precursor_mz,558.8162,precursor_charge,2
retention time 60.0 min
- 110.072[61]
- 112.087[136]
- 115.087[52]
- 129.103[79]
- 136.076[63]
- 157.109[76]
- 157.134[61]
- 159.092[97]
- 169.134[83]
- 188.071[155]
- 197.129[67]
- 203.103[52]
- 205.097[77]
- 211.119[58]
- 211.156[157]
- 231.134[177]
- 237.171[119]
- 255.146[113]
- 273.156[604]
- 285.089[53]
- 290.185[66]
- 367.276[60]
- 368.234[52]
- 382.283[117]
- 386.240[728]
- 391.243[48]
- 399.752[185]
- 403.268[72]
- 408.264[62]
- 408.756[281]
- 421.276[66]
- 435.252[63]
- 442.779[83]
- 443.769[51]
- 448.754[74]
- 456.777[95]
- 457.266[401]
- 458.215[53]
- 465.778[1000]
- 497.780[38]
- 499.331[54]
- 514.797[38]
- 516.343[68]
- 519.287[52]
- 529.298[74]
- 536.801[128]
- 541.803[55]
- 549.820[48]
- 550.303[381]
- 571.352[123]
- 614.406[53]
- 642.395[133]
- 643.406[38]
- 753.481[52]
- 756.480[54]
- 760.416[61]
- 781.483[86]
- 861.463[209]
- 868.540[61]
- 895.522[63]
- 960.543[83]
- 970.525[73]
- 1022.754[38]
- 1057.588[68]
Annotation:
205.097: y1 +W
760.416: y6
861.463: y7 +T
960.543: y8 +V
571.352: b5
642.395: b6 +A
399.752: b7(2+) +R
456.777: b8(2+) +N
458.215: y3-NH3
781.483: b7-NH3
391.243: b7-NH3(2+)
895.522: b8-NH3
614.406: a6
549.820: prec-H2O(2+)
550.303: prec-NH3(2+)
112.087: R-NH3 immonium
159.092: W immonium
Interpretation: RVTTIARNW 99%
Formula: C49H81N17O13
Calculated monoisotopic mass: 1115.6200 Da
Error: -1.9 ppm
Explained intensity: 24%
Backbone bonds with an ion: 7 of 8
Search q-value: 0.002
Stretches of unproven order: T4-I5

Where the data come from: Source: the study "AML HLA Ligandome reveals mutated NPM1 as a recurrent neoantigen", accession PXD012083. Sample source (organism): Homo sapiens. The sample: material: peripheral blood mononuclear cells; clinical group: acute myeloid leukemia; extract: HLA-bound peptides (immunoprecipitation). Protease digestion: not performed. MS/MS fragmentation: HCD.